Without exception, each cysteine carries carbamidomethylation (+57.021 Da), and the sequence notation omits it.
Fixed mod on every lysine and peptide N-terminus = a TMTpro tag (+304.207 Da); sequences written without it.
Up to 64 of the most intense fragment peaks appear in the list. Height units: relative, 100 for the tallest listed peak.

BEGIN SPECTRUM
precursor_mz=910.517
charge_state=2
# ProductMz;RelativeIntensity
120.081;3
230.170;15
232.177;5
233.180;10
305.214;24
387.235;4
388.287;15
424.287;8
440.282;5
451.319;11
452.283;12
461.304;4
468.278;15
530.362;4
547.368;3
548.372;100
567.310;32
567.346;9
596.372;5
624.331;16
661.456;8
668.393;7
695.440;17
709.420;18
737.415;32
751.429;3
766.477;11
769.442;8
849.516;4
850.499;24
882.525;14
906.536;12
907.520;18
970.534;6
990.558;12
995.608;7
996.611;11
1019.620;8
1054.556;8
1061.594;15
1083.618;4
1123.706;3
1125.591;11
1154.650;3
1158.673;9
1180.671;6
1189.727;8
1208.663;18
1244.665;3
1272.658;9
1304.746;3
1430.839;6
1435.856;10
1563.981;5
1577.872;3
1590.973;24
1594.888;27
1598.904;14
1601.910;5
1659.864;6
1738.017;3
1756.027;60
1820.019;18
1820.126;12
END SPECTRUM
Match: FDGILGM[Oxidation]AFPK (high)
Mods: oxidation on M7
Chemical formula: C73[13C]14H136N14[15N]4O21S
Explained intensity: 58%
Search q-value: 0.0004
Organism: Python bivittatus
Neutral mass: 1819.019 Da
Order not fixed by the main ion series: none
Peak labels: 120.081 = Imm-F | 305.214 = intact tag | 424.287 = a(1)+ | 451.319 = y(1)+ | 452.283 = b(1)+ | 530.362 = y(2)-H2O+ | 548.372 = y(2)+ | 567.310 = b(2)+ | 624.331 = b(3)+ | 695.440 = y(3)+ | 709.420 = a(4)+ | 737.415 = b(4)+ | 766.477 = y(4)+ | 849.516 = y(5)-CH4SO+ | 850.499 = b(5)+ | 906.536 = y(6)-CH4SO+ | 907.520 = b(6)+ | 970.534 = y(6)+ | 990.558 = b(7)-CH4SO+ | 1019.620 = y(7)-CH4SO+ | 1054.556 = b(7)+ | 1061.594 = b(8)-CH4SO+ | 1083.618 = y(7)+ | 1125.591 = b(8)+ | 1189.727 = y(9)-CH4SO+ | 1208.663 = b(9)-CH4SO+ | 1244.665 = a(9)+ | 1272.658 = b(9)+ | 1304.746 = y(10)-CH4SO+ | 1820.019 = parent+

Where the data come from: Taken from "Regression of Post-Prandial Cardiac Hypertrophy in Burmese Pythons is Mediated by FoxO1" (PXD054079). The material is from Python bivittatus. Experimental condition: material: heart ventricle tissue; mixed: pooled feeding timepoints (TMT multiplex). Enzymatic digestion was performed using trypsin. Instrument = Q Exactive HF-X. Multiply charged fragments may be listed at their singly charged m/z, since the data were charge-deconvoluted.